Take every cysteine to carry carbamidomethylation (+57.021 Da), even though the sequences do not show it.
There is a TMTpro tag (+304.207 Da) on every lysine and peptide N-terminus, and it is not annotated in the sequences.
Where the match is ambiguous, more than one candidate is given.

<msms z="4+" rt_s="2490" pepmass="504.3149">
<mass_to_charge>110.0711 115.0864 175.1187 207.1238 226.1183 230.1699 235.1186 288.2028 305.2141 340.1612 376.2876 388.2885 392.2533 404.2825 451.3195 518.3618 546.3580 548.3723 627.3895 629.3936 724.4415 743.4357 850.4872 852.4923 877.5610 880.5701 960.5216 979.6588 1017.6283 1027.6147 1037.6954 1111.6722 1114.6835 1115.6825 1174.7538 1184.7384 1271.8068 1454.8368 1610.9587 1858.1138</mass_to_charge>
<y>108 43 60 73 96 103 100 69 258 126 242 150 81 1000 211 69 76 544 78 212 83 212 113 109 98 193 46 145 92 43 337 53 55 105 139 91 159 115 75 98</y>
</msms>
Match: VPQNPHGKPK, confident
Formula: C73[13C]21H155N19[15N]6O22
Source protein: Nucleolin (Ncl, P09405)
Taxon: Mus musculus
Assignments: 110.0711 imm(H), 207.1238 internal-PH-CO, 226.1183 internal-PQ, 235.1186 internal-PH, 305.2141 whole tag, 340.1612 internal-PQN, 376.2876 a1, 392.2533 y5+++, 404.2825 b1, 451.3195 y1, 548.3723 y2, 627.3895 internal-HGK, 629.3936 b3, 724.4415 internal-PHGK, 743.4357 b4, 960.5216 b6-NH3, 1037.6954 y4, 1174.7538 y5, 1271.8068 y6, 1610.9587 y9

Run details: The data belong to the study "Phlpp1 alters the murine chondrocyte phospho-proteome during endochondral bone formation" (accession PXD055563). The biological source of the sample is Mus musculus. Experimental condition: material: chondrocytes; extract: total protein (unenriched); fraction: 05. The peptides come from proteins digested with trypsin. Data were collected on Orbitrap Fusion Lumos.